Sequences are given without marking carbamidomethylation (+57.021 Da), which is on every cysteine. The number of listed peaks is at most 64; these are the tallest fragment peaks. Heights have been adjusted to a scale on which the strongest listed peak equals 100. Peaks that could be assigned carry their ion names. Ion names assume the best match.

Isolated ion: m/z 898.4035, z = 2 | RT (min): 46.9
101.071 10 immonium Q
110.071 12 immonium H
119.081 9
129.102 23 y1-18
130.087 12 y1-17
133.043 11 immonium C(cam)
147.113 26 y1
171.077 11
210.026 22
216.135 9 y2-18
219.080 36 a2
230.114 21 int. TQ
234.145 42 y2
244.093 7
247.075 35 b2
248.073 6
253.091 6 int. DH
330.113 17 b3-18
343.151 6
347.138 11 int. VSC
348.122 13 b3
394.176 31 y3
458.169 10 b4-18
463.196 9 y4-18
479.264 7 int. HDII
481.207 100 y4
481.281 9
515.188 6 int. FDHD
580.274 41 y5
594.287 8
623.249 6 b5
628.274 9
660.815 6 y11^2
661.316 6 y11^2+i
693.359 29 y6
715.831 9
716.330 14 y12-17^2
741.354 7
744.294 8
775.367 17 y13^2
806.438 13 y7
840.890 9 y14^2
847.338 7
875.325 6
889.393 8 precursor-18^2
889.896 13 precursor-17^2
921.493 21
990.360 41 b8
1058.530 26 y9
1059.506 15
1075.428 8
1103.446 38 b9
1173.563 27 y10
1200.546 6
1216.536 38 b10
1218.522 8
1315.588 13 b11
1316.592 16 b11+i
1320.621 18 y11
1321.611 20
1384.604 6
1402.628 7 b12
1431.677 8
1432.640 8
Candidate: DMTQFDHDIIVSCSK [confident]
Mods: only the fixed ones | Molecular formula: C75H118N20O27S2 | Calculated monoisotopic mass: 1794.7917 Da | Share of listed intensity explained: 79% | Bonds covered: 13 of 14 | Measured neutral mass: 1794.792 Da | Residues whose order the peaks leave open: H7-D8

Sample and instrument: Proteolysis: trypsin. Acquired on Q Exactive with HCD.